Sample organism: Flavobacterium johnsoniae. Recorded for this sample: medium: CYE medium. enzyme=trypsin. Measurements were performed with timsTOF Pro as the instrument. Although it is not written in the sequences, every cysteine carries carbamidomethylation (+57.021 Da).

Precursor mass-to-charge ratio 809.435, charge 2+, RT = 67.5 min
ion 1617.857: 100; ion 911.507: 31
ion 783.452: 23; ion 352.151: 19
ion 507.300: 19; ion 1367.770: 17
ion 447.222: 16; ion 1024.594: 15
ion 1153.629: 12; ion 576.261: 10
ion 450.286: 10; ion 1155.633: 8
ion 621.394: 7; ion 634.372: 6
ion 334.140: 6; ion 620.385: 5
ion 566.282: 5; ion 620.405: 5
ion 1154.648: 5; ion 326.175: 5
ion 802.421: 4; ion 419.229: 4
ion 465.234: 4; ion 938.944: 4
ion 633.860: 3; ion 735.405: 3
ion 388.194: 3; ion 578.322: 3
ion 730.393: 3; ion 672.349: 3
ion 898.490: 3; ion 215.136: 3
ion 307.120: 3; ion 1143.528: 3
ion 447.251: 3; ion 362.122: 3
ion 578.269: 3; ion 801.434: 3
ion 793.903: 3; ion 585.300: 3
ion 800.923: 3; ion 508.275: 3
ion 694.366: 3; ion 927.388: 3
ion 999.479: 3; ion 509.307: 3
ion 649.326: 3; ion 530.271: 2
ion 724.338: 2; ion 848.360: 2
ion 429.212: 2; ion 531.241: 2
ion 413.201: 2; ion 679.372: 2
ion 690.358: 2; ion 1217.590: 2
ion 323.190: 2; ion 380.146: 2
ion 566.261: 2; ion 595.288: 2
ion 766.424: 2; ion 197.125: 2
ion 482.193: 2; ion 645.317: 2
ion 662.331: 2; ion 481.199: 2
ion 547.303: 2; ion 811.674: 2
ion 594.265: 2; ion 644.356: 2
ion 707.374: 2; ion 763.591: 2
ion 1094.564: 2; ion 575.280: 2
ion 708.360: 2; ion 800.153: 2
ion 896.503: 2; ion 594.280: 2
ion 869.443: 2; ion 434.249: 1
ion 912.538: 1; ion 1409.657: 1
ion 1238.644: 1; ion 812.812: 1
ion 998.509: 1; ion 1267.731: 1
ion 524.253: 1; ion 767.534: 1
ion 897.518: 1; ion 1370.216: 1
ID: SYTIEIQYIGFRK - confident, 99%
Modified residues: none
Chemical formula: C76H116N18O21
Bond coverage: 9 of 12
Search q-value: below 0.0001
Stretches of unproven order: S1-Y2, F11-K13
Matched peaks:
* 334.14 = b3-H2O
* 352.15 = b3
* 447.22 = b4-H2O
* 450.29 = y3
* 465.23 = b4
* 507.30 = y4
* 566.28 = a5
* 576.26 = b5-H2O
* 594.28 = b5
* 620.39 = y5
* 633.86 = y10(2+)
* 707.37 = b6
* 766.42 = y6-NH3
* 783.45 = y6
* 800.92 = p-NH3(2+)
* 911.51 = y7
* 1024.59 = y8
* 1153.63 = y9
* 1367.77 = y11
* 1617.86 = p